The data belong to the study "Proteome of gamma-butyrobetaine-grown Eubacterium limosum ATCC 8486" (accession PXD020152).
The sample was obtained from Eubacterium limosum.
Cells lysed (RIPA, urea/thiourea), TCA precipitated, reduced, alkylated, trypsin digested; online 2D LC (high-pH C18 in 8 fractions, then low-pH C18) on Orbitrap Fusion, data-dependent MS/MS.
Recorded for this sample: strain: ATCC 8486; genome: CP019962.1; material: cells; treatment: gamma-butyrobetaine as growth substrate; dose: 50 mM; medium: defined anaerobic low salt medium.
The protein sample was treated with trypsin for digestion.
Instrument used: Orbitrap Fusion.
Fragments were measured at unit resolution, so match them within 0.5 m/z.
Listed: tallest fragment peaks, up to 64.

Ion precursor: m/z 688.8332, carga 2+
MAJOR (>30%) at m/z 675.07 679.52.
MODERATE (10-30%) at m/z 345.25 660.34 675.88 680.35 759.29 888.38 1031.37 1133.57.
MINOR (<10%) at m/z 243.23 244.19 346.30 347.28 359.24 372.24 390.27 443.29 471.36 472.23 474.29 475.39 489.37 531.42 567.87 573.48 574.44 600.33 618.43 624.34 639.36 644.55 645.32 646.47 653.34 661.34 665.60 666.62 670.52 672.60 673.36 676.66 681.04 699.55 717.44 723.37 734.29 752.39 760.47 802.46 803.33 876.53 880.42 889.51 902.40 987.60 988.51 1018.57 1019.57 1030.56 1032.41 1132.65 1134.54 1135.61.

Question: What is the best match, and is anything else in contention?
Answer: ELFVEVEDGDPK [0.99]

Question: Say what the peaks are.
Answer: b2+ 243.23, y2+ 244.19, y3+ 359.24, b3-H2O+ 372.24, b3+ 390.27, b4-H2O+ 471.36, b4-H2O+ 13C 472.23, b4+ 489.37, y5+ 531.42, b5-H2O+ 600.33, b5+ 618.43, y11++ 624.34, y6+ 660.34, y6+ 13C 661.34, precursor-H2O++ 679.52, b6+ 717.44, y7+ 759.29, y7+ 13C 760.47, y8+ 888.38, y8+ 13C 889.51, y9+ 987.60, y9+ 13C 988.51, b9+ 1018.57, b9+ 13C 1019.57, b10+ 1133.57, y10+ 1134.54, y10+ 13C 1135.61